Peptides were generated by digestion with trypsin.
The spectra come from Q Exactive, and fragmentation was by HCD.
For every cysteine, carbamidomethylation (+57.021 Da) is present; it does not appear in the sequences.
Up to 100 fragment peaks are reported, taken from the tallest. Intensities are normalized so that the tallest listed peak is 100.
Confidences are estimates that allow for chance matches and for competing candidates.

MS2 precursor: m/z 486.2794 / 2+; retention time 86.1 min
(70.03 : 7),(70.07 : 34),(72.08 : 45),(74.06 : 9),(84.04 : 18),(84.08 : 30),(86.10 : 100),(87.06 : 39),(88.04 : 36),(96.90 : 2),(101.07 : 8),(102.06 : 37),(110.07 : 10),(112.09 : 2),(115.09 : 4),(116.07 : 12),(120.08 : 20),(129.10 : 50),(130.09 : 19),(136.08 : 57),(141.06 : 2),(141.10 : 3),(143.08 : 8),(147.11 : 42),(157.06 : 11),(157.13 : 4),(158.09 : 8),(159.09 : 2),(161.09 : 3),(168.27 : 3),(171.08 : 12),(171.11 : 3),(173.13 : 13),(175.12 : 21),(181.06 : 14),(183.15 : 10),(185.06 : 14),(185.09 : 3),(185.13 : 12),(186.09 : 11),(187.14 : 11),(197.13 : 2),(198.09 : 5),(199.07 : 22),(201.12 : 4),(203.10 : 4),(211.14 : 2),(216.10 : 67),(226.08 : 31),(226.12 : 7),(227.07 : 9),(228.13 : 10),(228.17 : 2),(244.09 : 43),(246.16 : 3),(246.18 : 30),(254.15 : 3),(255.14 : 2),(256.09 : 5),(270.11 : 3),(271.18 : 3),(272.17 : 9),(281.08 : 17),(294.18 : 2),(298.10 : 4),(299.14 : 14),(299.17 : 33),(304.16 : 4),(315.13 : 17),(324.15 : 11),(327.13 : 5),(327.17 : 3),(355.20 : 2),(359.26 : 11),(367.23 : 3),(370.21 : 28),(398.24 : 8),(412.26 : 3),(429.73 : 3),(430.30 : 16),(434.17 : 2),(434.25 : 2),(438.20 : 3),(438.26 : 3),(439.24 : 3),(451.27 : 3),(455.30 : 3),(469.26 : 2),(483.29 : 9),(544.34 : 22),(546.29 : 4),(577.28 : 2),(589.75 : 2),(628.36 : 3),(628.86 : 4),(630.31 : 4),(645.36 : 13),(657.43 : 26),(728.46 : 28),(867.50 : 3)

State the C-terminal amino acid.
It is lysine (K).

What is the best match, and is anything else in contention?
{"NEALNAIVK": 0.99}

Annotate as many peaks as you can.
72.08 (imm V) | 84.04 (imm E-H2O) | 84.08 (imm K-NH3) | 86.10 (imm L/I) | 87.06 (a1) | 102.06 (imm E) | 129.10 (y1-H2O) | 130.09 (y1-NH3) | 147.11 (y1) | 157.13 (internal AL-CO) | 158.09 (internal NA-CO) | 185.13 (internal AL) | 186.09 (internal NA) | 216.10 (a2) | 226.08 (b2-H2O) | 227.07 (b2-NH3) | 228.13 (internal LN) | 228.17 (y2-H2O) | 244.09 (b2) | 246.18 (y2) | 298.10 (b3-NH3) | 299.17 (internal ALN) | 315.13 (b3) | 359.26 (y3) | 370.21 (internal ALNA) | 398.24 (internal NAIV) | 412.26 (internal LNAI) | 430.30 (y4) | 544.34 (y5) | 657.43 (y6) | 728.46 (y7)